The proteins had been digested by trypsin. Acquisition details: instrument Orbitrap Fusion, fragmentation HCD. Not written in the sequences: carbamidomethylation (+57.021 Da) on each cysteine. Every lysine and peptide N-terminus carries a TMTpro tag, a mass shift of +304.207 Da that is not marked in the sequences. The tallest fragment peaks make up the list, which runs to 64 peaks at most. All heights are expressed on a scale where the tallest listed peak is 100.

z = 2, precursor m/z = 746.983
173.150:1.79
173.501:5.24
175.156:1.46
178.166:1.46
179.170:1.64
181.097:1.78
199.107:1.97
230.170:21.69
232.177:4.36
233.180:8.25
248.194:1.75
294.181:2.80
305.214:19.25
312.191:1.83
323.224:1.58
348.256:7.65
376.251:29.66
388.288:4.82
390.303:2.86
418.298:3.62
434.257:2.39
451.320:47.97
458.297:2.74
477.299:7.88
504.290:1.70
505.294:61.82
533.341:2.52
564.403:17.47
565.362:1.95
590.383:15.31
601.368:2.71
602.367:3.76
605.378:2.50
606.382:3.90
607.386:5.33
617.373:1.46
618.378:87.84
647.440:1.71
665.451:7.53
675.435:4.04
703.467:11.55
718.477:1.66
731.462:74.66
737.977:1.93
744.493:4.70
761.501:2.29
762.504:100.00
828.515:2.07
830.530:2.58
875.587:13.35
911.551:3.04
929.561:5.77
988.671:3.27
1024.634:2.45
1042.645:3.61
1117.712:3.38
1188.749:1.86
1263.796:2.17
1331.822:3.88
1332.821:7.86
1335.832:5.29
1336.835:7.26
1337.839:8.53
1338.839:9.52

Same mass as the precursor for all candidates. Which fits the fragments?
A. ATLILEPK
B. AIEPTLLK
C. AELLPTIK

C, sequence AELLPTIK.

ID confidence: firm, 99%
Peak assignments:
y_1: 451.320
y_2: 564.403
y_3: 665.451
y_4: 762.504
y_5: 875.587
y_6: 988.671
y_7: 1117.712
b_1: 376.251
b_2: 505.294
b_3: 618.378
b_4: 731.462
b_5: 828.515
b_6: 929.561
b_7: 1042.645
y_3-18: 647.440
y_4-18: 744.493
b_6-18: 911.551
b_7-18: 1024.634
a_1: 348.256
a_2: 477.299
a_3: 590.383
a_4: 703.467
precursor-18(2+): 737.977
int PT-18: 181.097
int PT: 199.107
int LPT-18: 294.181
int LPT: 312.191
intact tag: 305.214